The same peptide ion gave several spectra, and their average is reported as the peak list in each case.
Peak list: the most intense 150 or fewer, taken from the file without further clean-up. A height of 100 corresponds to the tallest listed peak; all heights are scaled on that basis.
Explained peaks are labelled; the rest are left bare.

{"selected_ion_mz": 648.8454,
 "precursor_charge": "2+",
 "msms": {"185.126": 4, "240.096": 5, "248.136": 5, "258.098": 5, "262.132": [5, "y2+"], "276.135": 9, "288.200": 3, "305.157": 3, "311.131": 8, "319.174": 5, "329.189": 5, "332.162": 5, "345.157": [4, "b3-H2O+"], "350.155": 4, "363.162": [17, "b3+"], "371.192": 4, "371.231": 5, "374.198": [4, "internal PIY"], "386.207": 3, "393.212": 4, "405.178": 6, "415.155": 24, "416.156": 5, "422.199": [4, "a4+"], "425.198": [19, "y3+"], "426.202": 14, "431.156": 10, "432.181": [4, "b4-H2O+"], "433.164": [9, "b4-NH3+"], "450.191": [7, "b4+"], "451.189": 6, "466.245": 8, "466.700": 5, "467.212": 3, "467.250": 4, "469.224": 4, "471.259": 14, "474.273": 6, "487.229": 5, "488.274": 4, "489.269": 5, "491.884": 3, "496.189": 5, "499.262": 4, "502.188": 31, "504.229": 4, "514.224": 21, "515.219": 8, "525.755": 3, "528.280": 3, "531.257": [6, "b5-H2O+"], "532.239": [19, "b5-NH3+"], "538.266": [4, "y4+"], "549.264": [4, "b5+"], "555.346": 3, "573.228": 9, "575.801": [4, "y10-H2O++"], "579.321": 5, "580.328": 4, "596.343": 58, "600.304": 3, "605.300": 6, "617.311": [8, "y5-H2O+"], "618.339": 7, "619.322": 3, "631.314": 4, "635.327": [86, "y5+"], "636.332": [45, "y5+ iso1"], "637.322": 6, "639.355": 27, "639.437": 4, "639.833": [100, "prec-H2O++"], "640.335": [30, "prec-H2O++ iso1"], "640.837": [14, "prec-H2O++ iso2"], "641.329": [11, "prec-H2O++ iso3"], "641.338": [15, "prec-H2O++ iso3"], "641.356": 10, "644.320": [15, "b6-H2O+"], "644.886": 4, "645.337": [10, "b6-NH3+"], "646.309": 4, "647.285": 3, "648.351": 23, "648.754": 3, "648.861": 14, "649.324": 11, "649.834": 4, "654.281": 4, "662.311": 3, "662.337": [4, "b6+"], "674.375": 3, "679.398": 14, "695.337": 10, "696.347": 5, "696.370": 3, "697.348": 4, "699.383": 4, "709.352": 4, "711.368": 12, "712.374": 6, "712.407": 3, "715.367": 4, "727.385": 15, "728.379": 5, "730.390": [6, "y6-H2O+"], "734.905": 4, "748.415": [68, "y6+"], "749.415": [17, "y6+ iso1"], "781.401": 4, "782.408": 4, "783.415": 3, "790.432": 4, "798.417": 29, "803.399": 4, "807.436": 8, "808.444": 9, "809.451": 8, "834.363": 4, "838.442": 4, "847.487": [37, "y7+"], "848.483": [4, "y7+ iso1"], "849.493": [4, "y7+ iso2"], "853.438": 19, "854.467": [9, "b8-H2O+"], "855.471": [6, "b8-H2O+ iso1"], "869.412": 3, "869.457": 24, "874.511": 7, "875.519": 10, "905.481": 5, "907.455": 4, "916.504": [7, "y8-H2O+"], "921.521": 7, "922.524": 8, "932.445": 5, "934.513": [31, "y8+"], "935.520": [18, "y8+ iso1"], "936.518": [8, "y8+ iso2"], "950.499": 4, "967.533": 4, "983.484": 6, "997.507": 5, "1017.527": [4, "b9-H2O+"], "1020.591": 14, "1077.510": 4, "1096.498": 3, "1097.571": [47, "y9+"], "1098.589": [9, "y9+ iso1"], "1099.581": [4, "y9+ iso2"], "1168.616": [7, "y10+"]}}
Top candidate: QAYSVLPIYDK
Match confidence: firm, 99%
Other contenders: none found
Formula: C61H93N13O18 | Calculated mass: 1295.6762 Da | Residues whose order the peaks leave open: D10-K11

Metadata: The analysed material came from Zea mays. Fragmentation: CID.